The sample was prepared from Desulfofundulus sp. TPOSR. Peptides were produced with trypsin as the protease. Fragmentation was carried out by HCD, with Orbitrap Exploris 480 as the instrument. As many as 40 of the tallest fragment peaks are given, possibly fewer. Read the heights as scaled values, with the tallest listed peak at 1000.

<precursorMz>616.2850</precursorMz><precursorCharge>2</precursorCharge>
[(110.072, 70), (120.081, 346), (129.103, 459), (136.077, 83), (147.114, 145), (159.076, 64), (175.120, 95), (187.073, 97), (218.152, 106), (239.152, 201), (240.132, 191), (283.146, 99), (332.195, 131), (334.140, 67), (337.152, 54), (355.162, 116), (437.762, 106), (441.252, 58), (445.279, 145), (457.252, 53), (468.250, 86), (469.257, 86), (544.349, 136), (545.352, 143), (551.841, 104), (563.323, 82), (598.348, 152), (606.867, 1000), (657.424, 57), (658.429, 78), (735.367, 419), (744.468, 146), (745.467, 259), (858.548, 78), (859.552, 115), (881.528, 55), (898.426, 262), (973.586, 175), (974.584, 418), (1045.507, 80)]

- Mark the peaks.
  y1 +R: 175.120
y5: 563.323
y7 +GD: 735.367
y8 +Y: 898.426
y9 +F: 1045.507
b2 +GE: 187.073
b3 +F: 334.140
a2: 159.076
F immonium: 120.081
Y immonium: 136.077

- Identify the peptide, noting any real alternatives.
  GEFYGDSSTLR, probability 99%
Likely also present: QKDLSIVLNAK (2+), giving y1 147.114, y2 218.152, y3 332.195, y4 445.279, y5 544.349, y7 744.468